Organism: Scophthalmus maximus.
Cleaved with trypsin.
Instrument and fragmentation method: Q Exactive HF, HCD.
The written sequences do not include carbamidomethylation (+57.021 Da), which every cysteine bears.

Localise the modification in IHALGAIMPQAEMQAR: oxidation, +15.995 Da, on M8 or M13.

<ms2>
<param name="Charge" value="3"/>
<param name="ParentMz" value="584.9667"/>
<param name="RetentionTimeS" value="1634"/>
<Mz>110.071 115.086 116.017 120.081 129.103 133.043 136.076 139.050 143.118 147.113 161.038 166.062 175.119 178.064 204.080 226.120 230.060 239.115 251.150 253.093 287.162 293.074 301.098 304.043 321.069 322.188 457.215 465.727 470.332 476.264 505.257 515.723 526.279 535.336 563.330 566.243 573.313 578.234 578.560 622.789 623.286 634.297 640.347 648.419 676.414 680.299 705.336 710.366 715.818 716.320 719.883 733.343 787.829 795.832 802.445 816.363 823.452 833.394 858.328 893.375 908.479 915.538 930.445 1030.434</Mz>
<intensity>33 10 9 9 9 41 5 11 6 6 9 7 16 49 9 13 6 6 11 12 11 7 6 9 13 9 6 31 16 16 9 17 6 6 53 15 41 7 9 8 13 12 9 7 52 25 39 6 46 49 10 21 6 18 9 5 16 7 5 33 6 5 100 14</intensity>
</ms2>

The location is M8: IHALGAIM(ox)PQAEMQAR. Looking at y8²⁺ at 465.727, y6 at 705.336 and y8 at 930.445, the match is with M8, not with M13.

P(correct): 99%
Peak labels: 110.071 = Imm-H | 175.119 = y1 | 251.150 = b2 | 322.188 = b3 | 457.215 = y8-NH3²⁺ | 465.727 = y8²⁺ | 505.257 = y4 | 535.336 = a6 | 563.330 = b6 | 622.789 = y11-NH3²⁺ | 634.297 = y5 | 648.419 = a7 | 676.414 = b7 | 705.336 = y6 | 816.363 = y7-NH3 | 823.452 = b8 | 833.394 = y7 | 930.445 = y8